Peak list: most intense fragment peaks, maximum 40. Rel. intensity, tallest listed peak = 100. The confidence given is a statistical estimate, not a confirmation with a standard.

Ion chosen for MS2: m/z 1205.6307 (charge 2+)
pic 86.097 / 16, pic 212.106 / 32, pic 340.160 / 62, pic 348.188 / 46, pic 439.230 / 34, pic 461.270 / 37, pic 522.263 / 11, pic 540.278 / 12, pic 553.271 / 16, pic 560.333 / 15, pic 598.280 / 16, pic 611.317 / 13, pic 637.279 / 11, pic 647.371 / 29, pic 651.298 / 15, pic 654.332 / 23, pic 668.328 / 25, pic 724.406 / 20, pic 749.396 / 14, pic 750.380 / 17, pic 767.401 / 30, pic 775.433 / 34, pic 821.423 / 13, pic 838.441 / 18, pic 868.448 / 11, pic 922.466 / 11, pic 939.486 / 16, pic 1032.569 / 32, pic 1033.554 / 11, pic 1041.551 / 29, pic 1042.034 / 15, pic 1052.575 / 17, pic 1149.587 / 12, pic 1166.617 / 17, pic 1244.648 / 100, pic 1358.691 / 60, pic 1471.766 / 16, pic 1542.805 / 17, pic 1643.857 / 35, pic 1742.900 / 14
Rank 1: ITNPNQVTALNPDGSIQSVINSK
Estimated probability: 0.99
Error: -1.3 ppm | Explained intensity: 87% | Measured neutral mass: 2409.247 Da
Fragment matches:
86.097	Imm-L/I
212.106	int. NP
340.160	int. PNQ
348.188	y(3)
439.230	int. PNQV
461.270	y(4)
522.263	b(5)-H2O
540.278	b(5)
560.333	y(5)
598.280	int. PDGSIQ
611.317	int. PNQVTA
647.371	y(6)
651.298	b(6)-NH3
668.328	b(6)
749.396	b(7)-H2O
750.380	b(7)-NH3
767.401	b(7)
775.433	y(7)
868.448	b(8)
922.466	b(9)-NH3
939.486	b(9)
1032.569	y(10)
1041.551	y(20)++
1052.575	b(10)
1149.587	b(11)-NH3
1166.617	b(11)
1244.648	y(12)
1358.691	y(13)
1471.766	y(14)
1542.805	y(15)
1643.857	y(16)
1742.900	y(17)

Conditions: Species: Apis mellifera. Experimental condition: material: sperm; time: adult male, 2-3 weeks after emergence; method: MudPIT, strong cation exchange then C18, Agilent QTOF. The protein sample was treated with trypsin for digestion.